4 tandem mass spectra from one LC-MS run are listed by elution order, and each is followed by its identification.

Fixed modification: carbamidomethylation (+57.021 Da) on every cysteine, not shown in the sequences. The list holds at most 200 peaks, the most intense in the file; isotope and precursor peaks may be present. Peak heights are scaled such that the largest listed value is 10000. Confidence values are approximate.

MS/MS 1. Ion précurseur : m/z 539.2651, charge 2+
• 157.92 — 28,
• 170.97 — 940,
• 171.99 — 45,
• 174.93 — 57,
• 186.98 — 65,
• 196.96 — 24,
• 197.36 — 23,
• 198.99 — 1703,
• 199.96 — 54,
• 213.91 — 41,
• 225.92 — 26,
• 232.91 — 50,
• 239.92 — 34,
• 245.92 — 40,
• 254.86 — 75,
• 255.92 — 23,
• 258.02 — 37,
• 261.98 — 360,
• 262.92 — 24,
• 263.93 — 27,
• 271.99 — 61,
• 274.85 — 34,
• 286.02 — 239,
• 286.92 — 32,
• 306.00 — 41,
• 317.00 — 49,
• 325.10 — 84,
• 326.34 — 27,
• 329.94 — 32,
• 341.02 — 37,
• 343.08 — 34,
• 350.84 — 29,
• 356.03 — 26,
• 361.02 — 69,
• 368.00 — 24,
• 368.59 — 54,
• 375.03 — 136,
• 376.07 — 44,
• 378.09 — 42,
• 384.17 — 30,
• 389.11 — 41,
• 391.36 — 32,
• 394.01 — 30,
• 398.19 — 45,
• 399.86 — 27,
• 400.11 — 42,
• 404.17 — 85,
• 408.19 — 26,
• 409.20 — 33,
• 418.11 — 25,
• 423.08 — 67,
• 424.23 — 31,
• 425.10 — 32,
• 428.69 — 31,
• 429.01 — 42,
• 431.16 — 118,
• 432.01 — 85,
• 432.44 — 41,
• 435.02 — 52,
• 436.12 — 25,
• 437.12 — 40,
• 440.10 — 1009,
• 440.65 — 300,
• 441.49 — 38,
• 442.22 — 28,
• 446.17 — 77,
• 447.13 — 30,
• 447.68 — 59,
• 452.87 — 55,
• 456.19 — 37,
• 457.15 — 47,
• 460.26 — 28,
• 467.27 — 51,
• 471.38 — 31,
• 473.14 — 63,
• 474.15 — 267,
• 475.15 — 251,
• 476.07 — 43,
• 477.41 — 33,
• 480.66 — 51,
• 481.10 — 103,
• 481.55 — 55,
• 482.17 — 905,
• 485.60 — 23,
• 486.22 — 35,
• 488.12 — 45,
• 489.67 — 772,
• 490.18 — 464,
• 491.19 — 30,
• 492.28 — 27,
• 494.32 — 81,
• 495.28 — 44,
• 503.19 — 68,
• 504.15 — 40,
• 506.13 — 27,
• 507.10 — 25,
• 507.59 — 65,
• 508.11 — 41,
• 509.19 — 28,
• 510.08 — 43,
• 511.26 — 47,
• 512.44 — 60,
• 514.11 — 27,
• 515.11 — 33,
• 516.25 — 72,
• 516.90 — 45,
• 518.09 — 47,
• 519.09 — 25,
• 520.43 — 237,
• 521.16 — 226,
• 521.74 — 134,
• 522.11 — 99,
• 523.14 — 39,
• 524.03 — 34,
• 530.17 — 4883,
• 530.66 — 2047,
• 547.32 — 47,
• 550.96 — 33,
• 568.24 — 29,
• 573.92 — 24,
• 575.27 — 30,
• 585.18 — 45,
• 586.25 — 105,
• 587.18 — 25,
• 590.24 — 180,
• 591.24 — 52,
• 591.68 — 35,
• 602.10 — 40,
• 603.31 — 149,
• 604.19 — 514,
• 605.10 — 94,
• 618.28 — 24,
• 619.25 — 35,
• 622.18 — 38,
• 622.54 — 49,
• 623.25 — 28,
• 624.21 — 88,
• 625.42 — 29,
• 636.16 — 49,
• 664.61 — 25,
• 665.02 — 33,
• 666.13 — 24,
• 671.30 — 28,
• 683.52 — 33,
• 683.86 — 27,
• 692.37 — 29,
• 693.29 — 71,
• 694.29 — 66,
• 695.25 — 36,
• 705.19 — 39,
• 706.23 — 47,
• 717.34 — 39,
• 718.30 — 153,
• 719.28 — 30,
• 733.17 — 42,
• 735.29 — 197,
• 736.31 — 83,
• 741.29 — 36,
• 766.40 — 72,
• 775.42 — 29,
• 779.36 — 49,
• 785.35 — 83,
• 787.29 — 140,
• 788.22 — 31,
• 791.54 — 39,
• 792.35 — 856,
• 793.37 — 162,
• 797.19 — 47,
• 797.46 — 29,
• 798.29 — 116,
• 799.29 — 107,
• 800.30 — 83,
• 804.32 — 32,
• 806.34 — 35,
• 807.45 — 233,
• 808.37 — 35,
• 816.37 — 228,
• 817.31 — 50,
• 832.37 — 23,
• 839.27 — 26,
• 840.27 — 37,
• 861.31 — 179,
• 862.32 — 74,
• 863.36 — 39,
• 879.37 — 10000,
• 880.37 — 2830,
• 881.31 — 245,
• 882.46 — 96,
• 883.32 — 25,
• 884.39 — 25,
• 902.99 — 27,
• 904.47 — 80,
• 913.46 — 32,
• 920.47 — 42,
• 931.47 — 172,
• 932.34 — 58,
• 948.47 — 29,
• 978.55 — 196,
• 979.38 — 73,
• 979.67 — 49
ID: VVSGMENVDK [99%]
Ions assigned:
- y8, 879.37
- p-H2O(2+), 530.17
- y8 isotope, 880.37
- b2, 198.99
- y8(2+), 440.10
- a2, 170.97
- y7, 792.35
- y9(2+), 489.67
- y5, 604.19
- y2, 261.98
- b5, 474.15
- b3, 286.02
- b8, 816.37
- y7 isotope, 793.37
- y5 isotope, 605.10
- b8 isotope, 817.31

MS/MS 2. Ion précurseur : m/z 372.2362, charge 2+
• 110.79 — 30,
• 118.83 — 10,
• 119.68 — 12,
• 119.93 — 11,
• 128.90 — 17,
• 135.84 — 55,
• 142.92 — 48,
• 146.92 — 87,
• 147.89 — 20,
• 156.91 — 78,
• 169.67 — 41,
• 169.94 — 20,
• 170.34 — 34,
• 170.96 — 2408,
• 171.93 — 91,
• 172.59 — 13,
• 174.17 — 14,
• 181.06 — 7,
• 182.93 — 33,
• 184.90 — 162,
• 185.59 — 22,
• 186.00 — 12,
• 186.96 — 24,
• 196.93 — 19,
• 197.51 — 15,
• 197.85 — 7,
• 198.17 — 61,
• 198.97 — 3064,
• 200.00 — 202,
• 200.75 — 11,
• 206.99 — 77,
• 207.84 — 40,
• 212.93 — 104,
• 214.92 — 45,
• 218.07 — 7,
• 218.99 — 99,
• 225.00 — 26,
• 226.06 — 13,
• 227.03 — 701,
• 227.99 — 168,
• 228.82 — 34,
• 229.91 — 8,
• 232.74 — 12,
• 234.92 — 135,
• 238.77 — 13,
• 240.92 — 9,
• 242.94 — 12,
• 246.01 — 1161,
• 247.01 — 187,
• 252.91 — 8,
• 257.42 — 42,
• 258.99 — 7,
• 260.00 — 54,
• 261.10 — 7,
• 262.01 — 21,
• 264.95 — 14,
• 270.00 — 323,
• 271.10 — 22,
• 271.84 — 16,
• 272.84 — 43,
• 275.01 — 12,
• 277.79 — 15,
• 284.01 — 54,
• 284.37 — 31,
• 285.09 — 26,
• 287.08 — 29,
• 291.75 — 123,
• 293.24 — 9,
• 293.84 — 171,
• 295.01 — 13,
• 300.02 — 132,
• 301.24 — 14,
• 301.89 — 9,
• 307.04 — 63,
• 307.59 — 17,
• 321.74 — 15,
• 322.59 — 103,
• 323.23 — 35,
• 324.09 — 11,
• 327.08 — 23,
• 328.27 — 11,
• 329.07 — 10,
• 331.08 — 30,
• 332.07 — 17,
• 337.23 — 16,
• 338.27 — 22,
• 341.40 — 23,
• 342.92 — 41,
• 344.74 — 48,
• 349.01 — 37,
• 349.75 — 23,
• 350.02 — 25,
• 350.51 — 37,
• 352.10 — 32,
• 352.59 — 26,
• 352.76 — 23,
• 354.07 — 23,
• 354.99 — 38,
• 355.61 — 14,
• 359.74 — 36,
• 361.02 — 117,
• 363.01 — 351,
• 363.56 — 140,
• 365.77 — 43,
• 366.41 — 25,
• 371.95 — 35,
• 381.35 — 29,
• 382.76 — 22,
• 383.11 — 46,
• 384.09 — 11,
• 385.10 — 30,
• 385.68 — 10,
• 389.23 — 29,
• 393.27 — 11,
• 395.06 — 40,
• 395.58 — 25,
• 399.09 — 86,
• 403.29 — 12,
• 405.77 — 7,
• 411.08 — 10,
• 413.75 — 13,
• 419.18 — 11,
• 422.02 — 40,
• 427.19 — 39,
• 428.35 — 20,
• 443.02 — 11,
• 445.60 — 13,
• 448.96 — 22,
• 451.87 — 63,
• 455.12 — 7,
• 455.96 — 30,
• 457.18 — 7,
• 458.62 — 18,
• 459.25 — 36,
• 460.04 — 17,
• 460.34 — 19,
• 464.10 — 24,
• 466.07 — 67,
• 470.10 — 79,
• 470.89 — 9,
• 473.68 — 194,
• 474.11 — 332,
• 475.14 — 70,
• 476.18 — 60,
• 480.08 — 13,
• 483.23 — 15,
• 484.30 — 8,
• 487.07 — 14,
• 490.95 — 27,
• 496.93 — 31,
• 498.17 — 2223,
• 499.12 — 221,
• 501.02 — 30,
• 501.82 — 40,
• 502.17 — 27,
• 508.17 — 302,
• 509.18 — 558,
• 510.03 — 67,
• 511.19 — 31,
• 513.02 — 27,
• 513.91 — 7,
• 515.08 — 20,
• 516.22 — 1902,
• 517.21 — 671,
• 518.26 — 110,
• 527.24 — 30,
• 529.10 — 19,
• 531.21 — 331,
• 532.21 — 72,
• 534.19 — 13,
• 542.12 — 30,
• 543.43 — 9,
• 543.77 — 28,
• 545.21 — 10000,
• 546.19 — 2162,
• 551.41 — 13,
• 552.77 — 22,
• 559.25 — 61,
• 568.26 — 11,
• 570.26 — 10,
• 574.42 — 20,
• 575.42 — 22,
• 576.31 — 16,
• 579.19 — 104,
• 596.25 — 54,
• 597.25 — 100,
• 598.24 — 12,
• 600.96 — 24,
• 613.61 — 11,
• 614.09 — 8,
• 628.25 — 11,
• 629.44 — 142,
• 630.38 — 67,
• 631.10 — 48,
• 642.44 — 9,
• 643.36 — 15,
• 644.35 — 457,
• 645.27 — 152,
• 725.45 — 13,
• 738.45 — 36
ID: VVALDVK [99%]
Ions assigned:
- y5, 545.21
- b2, 198.97
- a2, 170.96
- b5, 498.17
- y5 isotope, 546.19
- y2, 246.01
- y6, 644.35
- p-H2O(2+), 363.01
- y4, 474.11
- b3, 270.00
- b5 isotope, 499.12
- y6 isotope, 645.27
- y4 isotope, 475.14

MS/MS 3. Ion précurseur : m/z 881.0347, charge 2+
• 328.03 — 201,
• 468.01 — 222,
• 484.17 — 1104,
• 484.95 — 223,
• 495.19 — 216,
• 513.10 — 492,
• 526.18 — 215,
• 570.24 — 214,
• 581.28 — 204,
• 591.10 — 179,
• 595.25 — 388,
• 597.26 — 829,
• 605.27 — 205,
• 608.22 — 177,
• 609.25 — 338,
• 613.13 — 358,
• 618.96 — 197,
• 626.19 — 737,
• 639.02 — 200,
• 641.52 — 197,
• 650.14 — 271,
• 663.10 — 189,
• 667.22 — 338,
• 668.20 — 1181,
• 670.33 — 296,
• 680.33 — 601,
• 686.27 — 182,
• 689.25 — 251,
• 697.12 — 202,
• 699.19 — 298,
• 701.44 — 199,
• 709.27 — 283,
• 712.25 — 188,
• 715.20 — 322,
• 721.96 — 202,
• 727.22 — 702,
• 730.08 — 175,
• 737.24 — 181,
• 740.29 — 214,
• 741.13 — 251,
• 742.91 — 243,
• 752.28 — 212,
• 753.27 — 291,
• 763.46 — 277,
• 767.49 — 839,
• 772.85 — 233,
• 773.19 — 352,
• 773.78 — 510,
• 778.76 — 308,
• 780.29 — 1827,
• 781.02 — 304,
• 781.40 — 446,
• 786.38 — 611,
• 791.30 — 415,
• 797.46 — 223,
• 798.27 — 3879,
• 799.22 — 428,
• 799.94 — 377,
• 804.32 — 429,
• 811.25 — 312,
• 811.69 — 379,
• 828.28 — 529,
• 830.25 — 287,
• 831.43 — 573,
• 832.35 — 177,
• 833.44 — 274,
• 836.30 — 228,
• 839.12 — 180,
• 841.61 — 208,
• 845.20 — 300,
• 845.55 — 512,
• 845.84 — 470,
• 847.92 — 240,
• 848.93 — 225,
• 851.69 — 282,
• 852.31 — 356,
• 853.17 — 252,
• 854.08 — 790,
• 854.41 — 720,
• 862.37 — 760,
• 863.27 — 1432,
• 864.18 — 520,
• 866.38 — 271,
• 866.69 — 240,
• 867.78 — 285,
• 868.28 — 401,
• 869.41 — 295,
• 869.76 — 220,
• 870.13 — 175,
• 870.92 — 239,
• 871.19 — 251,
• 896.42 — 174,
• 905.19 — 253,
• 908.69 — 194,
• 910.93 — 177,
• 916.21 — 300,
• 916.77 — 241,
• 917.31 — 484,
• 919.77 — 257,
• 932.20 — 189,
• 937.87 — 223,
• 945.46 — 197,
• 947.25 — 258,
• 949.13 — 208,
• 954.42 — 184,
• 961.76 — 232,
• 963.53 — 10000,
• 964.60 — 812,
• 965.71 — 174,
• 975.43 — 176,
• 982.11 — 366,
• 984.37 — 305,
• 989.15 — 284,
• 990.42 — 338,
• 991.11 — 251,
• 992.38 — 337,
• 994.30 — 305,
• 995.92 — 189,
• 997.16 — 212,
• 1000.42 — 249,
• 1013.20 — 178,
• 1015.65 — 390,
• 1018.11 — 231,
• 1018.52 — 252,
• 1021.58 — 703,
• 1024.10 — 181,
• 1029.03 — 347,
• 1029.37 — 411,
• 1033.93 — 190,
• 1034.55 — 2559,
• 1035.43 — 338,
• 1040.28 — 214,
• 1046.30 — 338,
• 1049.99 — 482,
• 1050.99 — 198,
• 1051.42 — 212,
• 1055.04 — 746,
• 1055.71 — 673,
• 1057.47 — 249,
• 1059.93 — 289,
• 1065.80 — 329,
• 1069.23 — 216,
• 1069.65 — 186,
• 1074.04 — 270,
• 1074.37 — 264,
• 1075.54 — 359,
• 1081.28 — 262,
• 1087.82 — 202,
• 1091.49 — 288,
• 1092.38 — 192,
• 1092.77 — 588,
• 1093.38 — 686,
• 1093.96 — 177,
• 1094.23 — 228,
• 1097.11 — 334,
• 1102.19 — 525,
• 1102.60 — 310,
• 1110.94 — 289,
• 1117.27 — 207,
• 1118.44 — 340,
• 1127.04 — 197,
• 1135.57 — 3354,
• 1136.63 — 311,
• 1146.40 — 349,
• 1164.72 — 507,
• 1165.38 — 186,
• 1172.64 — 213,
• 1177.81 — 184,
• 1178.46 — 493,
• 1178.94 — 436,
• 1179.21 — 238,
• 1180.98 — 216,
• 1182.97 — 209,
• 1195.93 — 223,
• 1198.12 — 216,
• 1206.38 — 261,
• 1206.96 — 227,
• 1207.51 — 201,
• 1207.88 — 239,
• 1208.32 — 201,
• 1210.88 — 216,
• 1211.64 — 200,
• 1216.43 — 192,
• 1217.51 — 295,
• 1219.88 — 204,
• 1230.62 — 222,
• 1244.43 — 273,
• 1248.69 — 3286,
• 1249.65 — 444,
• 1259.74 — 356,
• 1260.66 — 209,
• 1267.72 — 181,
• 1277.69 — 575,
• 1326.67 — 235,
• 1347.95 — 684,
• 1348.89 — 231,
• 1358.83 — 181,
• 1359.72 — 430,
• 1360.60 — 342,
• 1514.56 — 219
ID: GQDLVITAPVVALPLVR [99%]
Ions assigned:
- y9, 963.53
- b8, 798.27
- y11, 1135.57
- y12, 1248.69
- y10, 1034.55
- b8-H2O, 780.29
- y6, 668.20
- y4, 484.17
- y7, 767.49
- y5, 597.26
- y9 isotope, 964.60
- b6, 626.19
- b7, 727.22
- b11, 1093.38
- b13, 1277.69
- b5, 513.10
- b8 isotope, 799.22
- b6-NH3, 609.25
- y10 isotope, 1035.43
- y11 isotope, 1136.63
- b7-H2O, 709.27
- y12-H2O, 1230.62
- b5-H2O, 495.19

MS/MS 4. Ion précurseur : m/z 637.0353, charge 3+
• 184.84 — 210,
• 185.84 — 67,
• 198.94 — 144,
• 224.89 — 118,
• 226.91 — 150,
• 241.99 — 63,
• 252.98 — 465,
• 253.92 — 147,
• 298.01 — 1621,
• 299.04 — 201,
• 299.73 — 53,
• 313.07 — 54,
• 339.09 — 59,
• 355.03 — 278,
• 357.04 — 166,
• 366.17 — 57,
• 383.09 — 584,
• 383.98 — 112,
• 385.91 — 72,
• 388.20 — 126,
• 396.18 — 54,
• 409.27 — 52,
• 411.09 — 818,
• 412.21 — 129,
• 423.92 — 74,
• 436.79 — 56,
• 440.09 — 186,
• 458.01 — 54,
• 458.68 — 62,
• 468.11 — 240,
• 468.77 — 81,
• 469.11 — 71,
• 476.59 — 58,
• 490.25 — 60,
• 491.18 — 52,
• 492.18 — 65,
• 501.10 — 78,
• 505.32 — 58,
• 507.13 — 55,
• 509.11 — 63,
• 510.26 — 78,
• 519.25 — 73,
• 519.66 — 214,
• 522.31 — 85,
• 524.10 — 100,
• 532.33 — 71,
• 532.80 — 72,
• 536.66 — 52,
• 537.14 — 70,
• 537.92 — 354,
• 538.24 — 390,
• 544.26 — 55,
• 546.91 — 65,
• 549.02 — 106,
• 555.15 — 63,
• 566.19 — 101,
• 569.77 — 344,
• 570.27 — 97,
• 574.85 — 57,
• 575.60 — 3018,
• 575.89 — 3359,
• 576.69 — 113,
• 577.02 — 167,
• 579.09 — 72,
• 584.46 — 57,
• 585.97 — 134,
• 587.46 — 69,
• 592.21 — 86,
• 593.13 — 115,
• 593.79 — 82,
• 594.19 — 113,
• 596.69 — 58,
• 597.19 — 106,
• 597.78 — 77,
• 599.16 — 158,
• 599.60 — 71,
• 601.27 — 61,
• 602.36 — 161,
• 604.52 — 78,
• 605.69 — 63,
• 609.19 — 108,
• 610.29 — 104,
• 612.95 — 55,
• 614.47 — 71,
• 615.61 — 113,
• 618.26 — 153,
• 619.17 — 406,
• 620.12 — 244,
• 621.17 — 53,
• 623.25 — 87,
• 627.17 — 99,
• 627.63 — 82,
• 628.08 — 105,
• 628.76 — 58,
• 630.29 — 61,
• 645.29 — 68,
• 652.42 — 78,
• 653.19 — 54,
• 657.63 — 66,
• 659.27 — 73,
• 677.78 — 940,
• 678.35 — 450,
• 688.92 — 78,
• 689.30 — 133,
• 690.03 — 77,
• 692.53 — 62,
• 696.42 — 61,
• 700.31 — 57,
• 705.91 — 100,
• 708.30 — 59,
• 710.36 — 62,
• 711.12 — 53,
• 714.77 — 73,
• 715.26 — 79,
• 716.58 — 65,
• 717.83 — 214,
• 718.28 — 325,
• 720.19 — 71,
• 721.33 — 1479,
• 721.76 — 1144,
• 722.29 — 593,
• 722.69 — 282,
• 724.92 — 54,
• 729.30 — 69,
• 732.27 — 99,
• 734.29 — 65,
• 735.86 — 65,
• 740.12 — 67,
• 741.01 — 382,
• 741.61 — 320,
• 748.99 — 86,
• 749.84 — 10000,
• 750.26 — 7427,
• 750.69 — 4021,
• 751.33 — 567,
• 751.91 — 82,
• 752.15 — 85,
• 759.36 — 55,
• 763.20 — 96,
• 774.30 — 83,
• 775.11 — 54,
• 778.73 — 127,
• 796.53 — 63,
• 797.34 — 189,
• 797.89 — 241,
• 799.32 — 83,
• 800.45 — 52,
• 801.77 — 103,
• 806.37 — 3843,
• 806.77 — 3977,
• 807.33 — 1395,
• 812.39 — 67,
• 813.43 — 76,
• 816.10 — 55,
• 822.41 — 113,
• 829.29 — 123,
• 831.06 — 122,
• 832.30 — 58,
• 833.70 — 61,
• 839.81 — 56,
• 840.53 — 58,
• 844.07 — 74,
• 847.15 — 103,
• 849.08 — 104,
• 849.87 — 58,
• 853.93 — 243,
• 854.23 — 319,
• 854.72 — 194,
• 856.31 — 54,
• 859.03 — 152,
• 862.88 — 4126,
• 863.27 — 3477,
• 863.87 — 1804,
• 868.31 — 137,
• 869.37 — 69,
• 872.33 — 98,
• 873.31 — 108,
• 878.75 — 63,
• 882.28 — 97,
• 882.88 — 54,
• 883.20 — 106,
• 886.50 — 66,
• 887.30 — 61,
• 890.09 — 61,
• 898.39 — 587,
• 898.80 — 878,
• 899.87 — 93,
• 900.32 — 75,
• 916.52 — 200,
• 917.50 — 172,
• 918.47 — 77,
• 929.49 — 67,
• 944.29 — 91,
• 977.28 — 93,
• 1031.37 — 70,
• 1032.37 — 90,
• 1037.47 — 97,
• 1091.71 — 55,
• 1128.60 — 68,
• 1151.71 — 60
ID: IALIGSGM(+15.99)IGGTLAHLAGLK [99%]
Ions assigned:
- y16(2+), 749.84
- y18(2+), 862.88
- y17(2+), 806.77
- y12(2+) or y18(3+), 575.60
- b3, 298.01
- y15(2+), 721.33
- y14(2+), 677.78
- y19(2+), 898.80
- b4, 411.09
- y16-H2O(2+), 741.01
- y11(2+), 519.66
- b4 isotope, 412.21

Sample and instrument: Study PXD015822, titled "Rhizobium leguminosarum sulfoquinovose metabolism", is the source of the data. The sample derives from Rhizobium cf. leguminosarum. Recorded for this sample: material: whole cell lysate; treatment: sulfoquinovose. Protease for the digest: trypsin. MS/MS on LTQ Orbitrap Elite, fragmentation by CID. Fragment m/z values are accurate only to about 0.5.